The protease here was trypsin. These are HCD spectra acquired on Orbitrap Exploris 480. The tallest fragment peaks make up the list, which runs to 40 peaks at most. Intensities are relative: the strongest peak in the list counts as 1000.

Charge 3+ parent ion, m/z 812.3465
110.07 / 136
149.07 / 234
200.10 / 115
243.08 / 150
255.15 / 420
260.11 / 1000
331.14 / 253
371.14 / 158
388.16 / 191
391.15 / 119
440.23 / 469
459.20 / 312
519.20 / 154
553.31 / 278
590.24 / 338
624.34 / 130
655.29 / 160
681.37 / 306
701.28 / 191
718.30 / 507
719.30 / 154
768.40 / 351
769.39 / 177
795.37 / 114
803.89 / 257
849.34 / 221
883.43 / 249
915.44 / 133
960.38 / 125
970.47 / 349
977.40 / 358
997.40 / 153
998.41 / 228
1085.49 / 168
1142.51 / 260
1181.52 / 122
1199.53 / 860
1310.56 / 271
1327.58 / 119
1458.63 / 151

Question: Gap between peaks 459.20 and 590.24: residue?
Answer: The distance between the peaks is 131.04, which fits the residue mass of methionine (M), 131.04.

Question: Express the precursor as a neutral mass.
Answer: Result 2434.018 Da; calc: (m/z − 1.00728) × 3.

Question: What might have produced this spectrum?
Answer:
  MQAQMQMQMQGGDSDSGALGQHV (prob. 99%)

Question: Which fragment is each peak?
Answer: b2 (260.11), y13 (1199.53), b6 (718.30), y4 (440.23), y2 (255.15), b8 (977.40), y8 (768.40), y10 (970.47), b5 (590.24), b4 (459.20), y7 (681.37), y5 (553.31), y14-17 (1310.56), y12 (1142.51), b3 (331.14), y9 (883.43), b7 (849.34), int QMQ (388.16), b6-17 (701.28), y11 (1085.49), y14-18^2 (655.29), int QMQM (519.20), y15 (1458.63), b2-17 (243.08), imm H (110.07), y6 (624.34), b8-17 (960.38), y13-18 (1181.52), int MQM (391.15), y14 (1327.58), int QA (200.10)

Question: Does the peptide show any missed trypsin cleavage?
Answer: No missed cleavages.

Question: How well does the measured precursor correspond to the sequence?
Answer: The theoretical value, m/z 812.3451, yields a relative error of +1.8 ppm.

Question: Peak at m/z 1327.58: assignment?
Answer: The peak at m/z 1327.58 comes from y14, that is, the last 14 residues (QGGDSDSGALGQHV), charge 1+.